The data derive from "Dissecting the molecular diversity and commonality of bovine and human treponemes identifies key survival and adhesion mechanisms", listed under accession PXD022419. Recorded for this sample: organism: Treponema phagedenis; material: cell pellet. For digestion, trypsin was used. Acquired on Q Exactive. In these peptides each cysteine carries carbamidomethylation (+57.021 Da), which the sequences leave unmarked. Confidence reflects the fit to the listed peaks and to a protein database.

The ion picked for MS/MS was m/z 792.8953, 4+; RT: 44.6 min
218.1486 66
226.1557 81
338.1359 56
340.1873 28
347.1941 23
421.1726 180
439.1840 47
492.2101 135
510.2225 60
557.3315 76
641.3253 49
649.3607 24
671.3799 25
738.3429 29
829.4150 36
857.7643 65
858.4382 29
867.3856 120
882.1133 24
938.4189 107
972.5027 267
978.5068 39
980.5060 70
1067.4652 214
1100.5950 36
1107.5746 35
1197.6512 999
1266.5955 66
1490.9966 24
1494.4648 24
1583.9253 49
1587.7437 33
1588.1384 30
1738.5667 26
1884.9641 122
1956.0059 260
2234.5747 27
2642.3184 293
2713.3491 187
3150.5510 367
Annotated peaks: y2 218.1486, y3 347.1941, y5 557.3315, y6 671.3799, y9 972.5027, y10 1100.5950, y11 1197.6512, y18 1884.9641, y19 1956.0059, y19²⁺ 978.5068, y25³⁺ 857.7643, y26 2642.3184, y27 2713.3491, b3-NH3 338.1359, b4-NH3 439.1840, b5-NH3 510.2225, b8-H2O 738.3429, b9-H2O 867.3856, b10-H2O 938.4189, b11-H2O 1067.4652, b13-H2O 1266.5955, internal PK 226.1557, internal PLE 340.1873, internal PKTEAN 641.3253
Best hit: QPETAASAEAEKAAETSAEVPKTEANPLEAK
Match probability: 0.90
Molecular formula: C133H218N36O53 | Precursor error: +1.6 ppm | Explained intensity: 75% | Bonds covered: 12 of 30